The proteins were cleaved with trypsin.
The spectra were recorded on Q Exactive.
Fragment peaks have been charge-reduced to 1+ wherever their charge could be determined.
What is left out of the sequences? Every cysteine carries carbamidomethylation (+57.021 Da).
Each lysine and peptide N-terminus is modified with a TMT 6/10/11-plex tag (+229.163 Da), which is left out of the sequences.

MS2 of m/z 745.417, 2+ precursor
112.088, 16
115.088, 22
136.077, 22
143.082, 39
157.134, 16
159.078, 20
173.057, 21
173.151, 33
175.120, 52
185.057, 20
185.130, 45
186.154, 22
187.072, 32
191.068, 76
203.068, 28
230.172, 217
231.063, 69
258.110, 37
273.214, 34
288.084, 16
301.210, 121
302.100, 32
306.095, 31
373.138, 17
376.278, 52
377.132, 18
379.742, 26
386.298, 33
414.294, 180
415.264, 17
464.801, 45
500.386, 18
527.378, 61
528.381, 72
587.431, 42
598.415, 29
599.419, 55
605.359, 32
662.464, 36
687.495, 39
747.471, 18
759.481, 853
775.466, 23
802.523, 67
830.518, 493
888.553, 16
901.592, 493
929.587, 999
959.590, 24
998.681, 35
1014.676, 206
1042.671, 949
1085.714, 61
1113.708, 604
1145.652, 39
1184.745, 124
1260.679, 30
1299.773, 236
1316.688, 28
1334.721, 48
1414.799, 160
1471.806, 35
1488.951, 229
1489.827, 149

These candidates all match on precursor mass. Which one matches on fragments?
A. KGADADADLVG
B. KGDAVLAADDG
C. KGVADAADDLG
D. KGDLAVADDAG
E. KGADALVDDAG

Candidate B. The counts of b and y ions that match are 3 for A, 12 for B, 3 for C, 6 for D and 5 for E.

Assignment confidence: 99%
Matched peaks: 191.068 y_2 | 306.095 y_3 | 377.132 y_4 | 587.431 b_1 | 759.481 b_3 | 830.518 b_4 | 929.587 b_5 | 1042.671 b_6 | 1113.708 b_7 | 1184.745 b_8 | 1299.773 b_9 | 1414.799 b_10 | 173.057 y_2-H2O | 288.084 y_3-H2O | 802.523 a_4 | 901.592 a_5 | 1014.676 a_6 | 1085.714 a_7 | 1489.827 parent | 115.088 internal AA-CO | 143.082 internal AA | 157.134 internal LA-CO | 159.078 internal DA-CO | 185.130 internal LA | 187.072 internal DA | 203.068 internal DD-CO | 231.063 internal DD | 258.110 internal AAD | 302.100 internal ADD | 373.138 internal AADD | 230.172 tag ion